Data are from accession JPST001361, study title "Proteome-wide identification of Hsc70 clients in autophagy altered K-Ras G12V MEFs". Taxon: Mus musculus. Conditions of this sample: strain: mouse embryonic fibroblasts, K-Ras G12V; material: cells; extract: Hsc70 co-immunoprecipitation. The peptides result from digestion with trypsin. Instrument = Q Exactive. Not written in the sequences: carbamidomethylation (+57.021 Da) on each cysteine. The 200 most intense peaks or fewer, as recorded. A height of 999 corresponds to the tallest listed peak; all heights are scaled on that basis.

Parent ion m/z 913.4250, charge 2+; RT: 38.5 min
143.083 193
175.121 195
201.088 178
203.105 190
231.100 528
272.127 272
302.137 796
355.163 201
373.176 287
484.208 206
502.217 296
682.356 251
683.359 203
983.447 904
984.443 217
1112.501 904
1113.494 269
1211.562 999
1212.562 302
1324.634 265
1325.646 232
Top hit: TEAAEIVEGEDSAYSVR (confidence 99%)
Chemical formula: C76H120N20O32; Backbone bonds with an ion: 9 of 16; Protein match: Filamin-C (Flnc, Q8VHX6); Location: 2262-2278; Measured neutral mass: 1824.835 Da
Ions assigned: int(AA) at 143.08, y1+ at 175.12, int(EA) at 201.09, a2+ at 203.11, b2+ at 231.10, int(EAA) at 272.13, b3+ at 302.14, b4-H2O+ at 355.16, b4+ at 373.18, b5-H2O+ at 484.21, b5+ at 502.22, y6+ at 682.36, y6+ isotope at 683.36, y9+ at 983.45, y9+ isotope at 984.44, y10+ at 1112.50, y10+ isotope at 1113.49, y11+ at 1211.56, y11+ isotope at 1212.56, y12+ at 1324.63, y12+ isotope at 1325.65